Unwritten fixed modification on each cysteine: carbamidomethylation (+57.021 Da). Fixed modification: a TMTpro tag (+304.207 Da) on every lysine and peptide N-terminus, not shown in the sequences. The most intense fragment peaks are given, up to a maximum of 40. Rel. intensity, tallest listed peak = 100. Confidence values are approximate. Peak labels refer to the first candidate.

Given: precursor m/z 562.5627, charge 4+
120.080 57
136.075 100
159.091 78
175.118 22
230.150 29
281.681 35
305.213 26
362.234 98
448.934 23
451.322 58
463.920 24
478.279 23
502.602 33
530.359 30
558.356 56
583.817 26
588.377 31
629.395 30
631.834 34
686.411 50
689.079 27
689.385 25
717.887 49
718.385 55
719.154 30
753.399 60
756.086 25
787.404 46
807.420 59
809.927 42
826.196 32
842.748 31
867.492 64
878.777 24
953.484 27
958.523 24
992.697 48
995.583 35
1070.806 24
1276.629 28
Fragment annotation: {"y(1) +K": 451.322, "y(8)(2+)": 631.834, "y(11)(2+) +GWI": 809.927, "b(1) +G": 362.234, "b(3) +PV": 558.356, "b(4) +A": 629.395, "b(5) +G": 686.411, "y(2)-NH3(2+)": 281.681, "a(3)": 530.359, "Y immonium": 136.075, "W immonium": 159.091, "cleaved tag": 305.213}
Match: GPVAGWINALEAYQK with a sodium ion in place of a proton (+21.982 Da); the site is not settled
Certainty: 0.40
Observed mass: 2246.222 Da

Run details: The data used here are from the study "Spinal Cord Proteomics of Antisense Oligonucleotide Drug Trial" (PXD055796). Sampled organism(s): Homo sapiens. Sample conditions: run type: fraction series; material: spinal cord tissue; extract: high-pH reversed-phase peptide fraction; fraction: 25. Digestion: trypsin. Setup: Orbitrap Astral, HCD.